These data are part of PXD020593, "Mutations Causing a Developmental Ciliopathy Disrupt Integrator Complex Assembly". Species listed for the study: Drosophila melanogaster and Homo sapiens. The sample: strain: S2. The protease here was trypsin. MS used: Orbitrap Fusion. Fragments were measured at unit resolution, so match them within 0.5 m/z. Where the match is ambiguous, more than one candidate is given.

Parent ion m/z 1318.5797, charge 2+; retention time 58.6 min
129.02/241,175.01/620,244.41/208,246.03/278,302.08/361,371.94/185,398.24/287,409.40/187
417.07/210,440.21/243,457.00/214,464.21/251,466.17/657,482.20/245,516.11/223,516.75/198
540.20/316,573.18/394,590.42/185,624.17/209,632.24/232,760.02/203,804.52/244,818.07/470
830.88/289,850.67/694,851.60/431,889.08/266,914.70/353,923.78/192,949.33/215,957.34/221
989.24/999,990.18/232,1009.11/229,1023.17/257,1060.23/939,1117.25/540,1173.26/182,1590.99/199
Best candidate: DVTSLDWNC(+57.02)DGSLLATGSYDGYAR - 0.90
PTMs: carbamidomethylation on C9
Theoretical neutral mass: 2635.1497 Da
Mass error: -1.8 ppm
Intensity explained: 36%
Cleavages seen: 8 of 23
Organism: Drosophila melanogaster
Peak labels: 175.01: y1; 246.03: y2; 466.17: y4; 516.11: b5; 989.24: y9; 990.18: y9 13C; 1060.23: y10; 1117.25: y20 2+; 1173.26: y11